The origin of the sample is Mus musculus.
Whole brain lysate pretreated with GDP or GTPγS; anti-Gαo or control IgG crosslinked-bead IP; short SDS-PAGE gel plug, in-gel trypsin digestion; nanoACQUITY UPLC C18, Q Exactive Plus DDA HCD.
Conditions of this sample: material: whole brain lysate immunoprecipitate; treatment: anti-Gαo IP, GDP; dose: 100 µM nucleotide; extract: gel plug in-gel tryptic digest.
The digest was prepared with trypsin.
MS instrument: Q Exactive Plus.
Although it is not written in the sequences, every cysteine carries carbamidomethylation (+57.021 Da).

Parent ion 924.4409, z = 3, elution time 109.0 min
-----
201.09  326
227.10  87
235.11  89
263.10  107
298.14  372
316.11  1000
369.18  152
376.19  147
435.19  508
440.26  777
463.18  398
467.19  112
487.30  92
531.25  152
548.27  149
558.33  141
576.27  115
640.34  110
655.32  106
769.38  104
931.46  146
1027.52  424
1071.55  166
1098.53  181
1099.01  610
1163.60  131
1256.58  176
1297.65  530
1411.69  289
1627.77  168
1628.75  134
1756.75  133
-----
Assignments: b2 201.09; int PE 227.10; int DF-CO 235.11; int DF 263.10; int PEA 298.14; b3 316.11; int PEAA 369.18; y7-H2O(2+) 376.19; a4 435.19; y4 440.26; b4 463.18; a5 548.27; b5 576.27; y6 640.34; y7 769.38; y10 1071.55; y21(2+) 1098.53; y12 1297.65; y13 1411.69; y15 1627.77
Top hit: AEDFLPEAASLSENPESSKEEAPPAR
Reliability: 90%
Molecular formula: C118H183N31O46; Calculated monoisotopic mass: 2770.2933 Da; From protein: Bridge-like lipid transfer protein family member 3B (Bltp3b, A2RSJ4); Location: 1048-1073; Precursor neutral mass: 2770.301 Da